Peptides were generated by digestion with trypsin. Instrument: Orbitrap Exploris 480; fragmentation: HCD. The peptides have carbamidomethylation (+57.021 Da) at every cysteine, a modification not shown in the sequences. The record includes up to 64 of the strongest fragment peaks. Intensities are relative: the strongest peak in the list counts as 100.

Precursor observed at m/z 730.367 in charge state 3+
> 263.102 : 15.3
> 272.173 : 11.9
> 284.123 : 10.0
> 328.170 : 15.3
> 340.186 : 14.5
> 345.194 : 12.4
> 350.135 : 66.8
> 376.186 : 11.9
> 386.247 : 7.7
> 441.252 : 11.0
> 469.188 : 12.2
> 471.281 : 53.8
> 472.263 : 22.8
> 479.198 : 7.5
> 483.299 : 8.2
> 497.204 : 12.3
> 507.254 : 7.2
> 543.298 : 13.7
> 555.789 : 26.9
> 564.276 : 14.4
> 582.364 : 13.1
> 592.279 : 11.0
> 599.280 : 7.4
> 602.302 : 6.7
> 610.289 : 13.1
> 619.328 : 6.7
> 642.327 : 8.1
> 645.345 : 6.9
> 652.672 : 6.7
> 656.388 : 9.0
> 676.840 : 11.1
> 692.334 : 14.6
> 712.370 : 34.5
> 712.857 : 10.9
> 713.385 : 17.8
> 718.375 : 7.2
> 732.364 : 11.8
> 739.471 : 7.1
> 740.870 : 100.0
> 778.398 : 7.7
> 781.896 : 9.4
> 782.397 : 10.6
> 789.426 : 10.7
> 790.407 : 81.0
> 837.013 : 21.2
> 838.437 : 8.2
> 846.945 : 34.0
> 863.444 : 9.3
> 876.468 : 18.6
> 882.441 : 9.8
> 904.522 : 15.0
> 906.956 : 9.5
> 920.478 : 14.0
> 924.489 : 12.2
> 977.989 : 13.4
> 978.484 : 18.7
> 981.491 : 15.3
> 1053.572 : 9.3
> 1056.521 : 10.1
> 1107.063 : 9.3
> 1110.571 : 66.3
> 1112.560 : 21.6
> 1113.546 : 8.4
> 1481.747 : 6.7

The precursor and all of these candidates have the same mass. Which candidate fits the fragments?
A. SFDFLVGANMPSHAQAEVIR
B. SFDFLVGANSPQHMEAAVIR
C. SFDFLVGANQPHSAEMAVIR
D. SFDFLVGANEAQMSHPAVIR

Candidate C, SFDFLVGANQPHSAEMAVIR. Count of matched b and y ions: 10 for A, 11 for B, 14 for C and 10 for D.

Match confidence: 0.99
Peak assignments: 740.870 = y14++ | 790.407 = y15++ | 350.135 = b3 | 1110.571 = y10 | 712.370 = y13++ | 846.945 = y16++ | 555.789 = y10++ | 978.484 = y18++ 13C | 876.468 = y8 | 263.102 = int. FD | 920.478 = y17++ | 977.989 = y18++ | 610.289 = b5 | 497.204 = b4 | 376.186 = int. DFL | 732.364 = y14-NH3++ | 676.840 = y12++ | 592.279 = b5-H2O | 789.426 = y7 | 782.397 = y15-NH3++ 13C | 781.896 = y15-NH3++ | 838.437 = y16-NH3++ | 479.198 = b4-H2O